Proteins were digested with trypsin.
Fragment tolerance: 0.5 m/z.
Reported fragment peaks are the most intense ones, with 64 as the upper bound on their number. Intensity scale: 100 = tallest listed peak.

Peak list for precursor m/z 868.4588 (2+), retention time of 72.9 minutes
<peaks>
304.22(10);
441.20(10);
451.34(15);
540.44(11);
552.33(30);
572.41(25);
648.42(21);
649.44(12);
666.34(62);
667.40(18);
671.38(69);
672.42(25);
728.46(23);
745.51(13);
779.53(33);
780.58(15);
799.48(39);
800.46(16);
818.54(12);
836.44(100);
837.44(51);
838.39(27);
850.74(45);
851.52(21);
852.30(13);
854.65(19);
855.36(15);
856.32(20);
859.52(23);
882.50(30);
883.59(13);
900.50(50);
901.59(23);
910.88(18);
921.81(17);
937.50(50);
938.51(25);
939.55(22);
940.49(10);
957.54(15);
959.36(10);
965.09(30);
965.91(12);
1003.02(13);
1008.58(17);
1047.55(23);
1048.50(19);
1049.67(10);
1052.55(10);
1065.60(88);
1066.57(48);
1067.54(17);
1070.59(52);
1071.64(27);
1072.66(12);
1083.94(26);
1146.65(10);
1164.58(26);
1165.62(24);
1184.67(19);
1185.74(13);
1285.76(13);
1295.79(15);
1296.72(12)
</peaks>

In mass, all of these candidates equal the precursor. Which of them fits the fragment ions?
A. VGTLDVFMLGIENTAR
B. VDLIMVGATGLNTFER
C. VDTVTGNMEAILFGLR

Final answer: B, VDLIMVGATGLNTFER. The counts of b and y ions that match are 2 for A, 23 for B and 2 for C.

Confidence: confident, 99%
What each peak is: y2 (304.22), b4 (441.20), y3 (451.34), y4 (552.33), b5 (572.41), y12^2 or y5-18 (648.42), y5 (666.34), y5 iso1 (667.40), b6 (671.38), b6 iso1 (672.42), b7 (728.46), y6 (779.53), y6 iso1 (780.58), b8 (799.48), b8 iso1 (800.46), y7 (836.44), y7 iso1 (837.44), parent-18^2 (859.52), b9-18 (882.50), b9-18 iso1 (883.59), b9 (900.50), b9 iso1 (901.59), y8 (937.50), y8 iso1 (938.51), b10 (957.54), y9 (1008.58), y10-18 (1047.55), b11-18 (1052.55), y10 (1065.60), y10 iso1 (1066.57), b11 (1070.59), b11 iso1 (1071.64), y11-18 (1146.65), y11 (1164.58), y11 iso1 (1165.62), b12 (1184.67), b12 iso1 (1185.74), b13 (1285.76), y12 (1295.79), y12 iso1 (1296.72)